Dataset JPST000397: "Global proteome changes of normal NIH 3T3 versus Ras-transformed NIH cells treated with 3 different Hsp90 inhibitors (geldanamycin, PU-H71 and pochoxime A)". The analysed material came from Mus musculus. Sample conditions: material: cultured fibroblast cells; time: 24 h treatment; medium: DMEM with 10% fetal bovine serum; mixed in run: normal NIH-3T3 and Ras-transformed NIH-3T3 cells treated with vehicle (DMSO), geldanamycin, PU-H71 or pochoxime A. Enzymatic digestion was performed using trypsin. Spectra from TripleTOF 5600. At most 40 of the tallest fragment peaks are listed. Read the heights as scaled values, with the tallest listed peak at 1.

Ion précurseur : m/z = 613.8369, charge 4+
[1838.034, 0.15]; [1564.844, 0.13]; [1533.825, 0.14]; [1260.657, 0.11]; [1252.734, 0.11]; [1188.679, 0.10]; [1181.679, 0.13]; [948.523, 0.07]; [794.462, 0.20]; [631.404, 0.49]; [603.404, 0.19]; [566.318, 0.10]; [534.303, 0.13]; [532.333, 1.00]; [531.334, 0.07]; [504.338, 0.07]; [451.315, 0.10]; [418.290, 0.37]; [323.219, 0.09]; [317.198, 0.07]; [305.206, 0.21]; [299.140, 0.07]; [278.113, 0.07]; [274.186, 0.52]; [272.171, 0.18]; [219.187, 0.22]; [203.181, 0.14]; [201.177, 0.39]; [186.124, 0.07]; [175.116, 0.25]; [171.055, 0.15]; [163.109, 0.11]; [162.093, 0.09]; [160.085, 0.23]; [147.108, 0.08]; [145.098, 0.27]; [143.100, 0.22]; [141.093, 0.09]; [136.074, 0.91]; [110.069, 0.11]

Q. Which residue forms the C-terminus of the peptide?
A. R, that is, arginine.

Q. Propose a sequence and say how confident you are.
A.
1) [+304.2054]-INVYYNEATGGK[+304.2054]YVPR (confidence 99%)

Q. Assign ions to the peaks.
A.
136.074,imm. Y
175.116,y1
186.124,y3^2
272.171,y2
278.113,internal YN
418.290,b1
504.338,a2
532.333,b2
534.303,y4
603.404,a3
631.404,b3
794.462,b4
1181.679,y8
1252.734,y9

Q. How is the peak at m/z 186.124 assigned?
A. The peak at m/z 186.124 comes from y3^2, that is, the last 3 residues (VPR), charge 2+.

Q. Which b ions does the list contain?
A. b1, b2, b3 and b4.